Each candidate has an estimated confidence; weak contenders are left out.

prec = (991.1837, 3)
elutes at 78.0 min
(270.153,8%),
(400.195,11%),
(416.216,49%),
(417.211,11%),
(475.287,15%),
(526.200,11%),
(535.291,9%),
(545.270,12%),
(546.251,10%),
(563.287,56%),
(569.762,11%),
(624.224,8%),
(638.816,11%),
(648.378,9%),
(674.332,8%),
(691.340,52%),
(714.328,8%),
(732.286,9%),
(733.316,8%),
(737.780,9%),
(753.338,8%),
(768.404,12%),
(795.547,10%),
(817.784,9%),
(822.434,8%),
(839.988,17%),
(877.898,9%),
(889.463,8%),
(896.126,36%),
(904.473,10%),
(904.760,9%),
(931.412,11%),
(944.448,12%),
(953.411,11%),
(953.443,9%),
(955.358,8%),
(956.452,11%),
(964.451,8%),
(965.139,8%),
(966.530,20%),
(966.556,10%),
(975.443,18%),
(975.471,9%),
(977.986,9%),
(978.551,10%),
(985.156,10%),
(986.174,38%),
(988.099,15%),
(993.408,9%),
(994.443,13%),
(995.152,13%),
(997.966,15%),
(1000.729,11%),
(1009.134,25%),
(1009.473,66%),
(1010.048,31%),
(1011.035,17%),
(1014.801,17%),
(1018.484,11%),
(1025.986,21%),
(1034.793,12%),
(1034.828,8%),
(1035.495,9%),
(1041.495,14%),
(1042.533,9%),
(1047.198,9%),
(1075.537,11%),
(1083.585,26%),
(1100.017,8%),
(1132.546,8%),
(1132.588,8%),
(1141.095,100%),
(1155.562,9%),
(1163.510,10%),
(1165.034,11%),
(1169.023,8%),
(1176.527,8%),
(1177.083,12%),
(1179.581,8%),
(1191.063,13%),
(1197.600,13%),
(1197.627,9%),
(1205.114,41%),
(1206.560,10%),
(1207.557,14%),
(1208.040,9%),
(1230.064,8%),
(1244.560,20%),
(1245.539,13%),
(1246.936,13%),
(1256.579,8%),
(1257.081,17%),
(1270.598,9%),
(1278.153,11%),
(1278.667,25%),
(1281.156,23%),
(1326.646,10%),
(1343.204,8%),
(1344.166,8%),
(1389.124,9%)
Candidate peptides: {"TSVQFQN[Deamidated]FSPTVVHPGDLQTQLAVQTK": "fairly high"}
PTMs: deamidation on N7 | Elemental formula: C132H207N35O43 | Mass error: +6.9 ppm | Backbone bonds with an ion: 8 of 26 | Protein match: AP-2 complex subunit alpha-1 (AP2A1, O95782) | Position in protein: 784-810 | Species: Homo sapiens | Residues whose order the peaks leave open: T1-Q4, P10-V13, H14-A23, V24-K27
Ion assignments: y4 (475.287), y14++ (768.404), y18++ (966.530), y19++ (1010.048), y20++ (1083.585), y21++ (1141.095), y22++ (1205.114), y23++ (1278.667), b4 (416.216), b5 (563.287), b6 (691.340), b8 (953.443), y21-NH3++ (1132.588), b5-H2O (545.270), b5-NH3 (546.251), a5 (535.291), prec-H2O+++ (985.156)

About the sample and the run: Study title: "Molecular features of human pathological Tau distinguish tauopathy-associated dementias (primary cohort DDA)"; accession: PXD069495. Source species: Homo sapiens. Experimental condition: material: cerebral cortex; clinical group: chronic traumatic encephalopathy; extract: sarkosyl-insoluble fraction. Proteolysis was carried out with trypsin. Spectra were acquired on timsTOF Pro.